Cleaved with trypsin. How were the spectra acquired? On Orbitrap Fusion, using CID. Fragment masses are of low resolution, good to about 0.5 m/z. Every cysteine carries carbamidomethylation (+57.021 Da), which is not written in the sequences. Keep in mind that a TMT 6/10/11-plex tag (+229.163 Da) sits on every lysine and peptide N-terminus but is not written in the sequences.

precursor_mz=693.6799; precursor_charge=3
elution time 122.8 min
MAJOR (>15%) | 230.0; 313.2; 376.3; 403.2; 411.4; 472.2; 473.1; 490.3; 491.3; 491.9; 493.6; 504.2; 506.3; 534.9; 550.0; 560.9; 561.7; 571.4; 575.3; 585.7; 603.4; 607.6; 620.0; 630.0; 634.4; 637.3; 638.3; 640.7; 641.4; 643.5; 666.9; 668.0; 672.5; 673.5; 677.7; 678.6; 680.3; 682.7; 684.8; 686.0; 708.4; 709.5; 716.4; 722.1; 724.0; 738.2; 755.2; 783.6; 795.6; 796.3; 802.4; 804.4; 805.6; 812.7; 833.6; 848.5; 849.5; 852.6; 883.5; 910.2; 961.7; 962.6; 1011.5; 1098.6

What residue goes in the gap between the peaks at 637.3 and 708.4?
The separation is 71.1, consistent with alanine (A) at residue mass 71.0.

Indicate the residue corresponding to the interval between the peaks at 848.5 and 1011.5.
The residue mass of tyrosine (Y) is 163.1, which matches the gap of 163.0.

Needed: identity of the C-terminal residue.
Lysine, i.e. K.

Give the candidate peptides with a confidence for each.
#1 FEDAGVYSCIAM[Oxidation]NK, 0.99

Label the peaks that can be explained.
ion	m/z
b12^2+	795.6
y2	490.3
y3	637.3
b6	848.5
y1	376.3
y4	708.4
y5^2+	411.4
b9^2+	630.0
b11^2+	722.1
b7	1011.5
b13^2+	852.6
b2	506.3
y4 isotope	709.5
b6 isotope	849.5
y7^2+	534.9
y2 isotope	491.3
b8	1098.6
y3 isotope	638.3
b8^2+	550.0

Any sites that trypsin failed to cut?
No missed cleavages.

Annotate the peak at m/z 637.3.
Ion y3 is the peak at m/z 637.3: the last 3 residues (MNK), charge 1+.

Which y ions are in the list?
y1, y2, y3, y4, y5 and y7.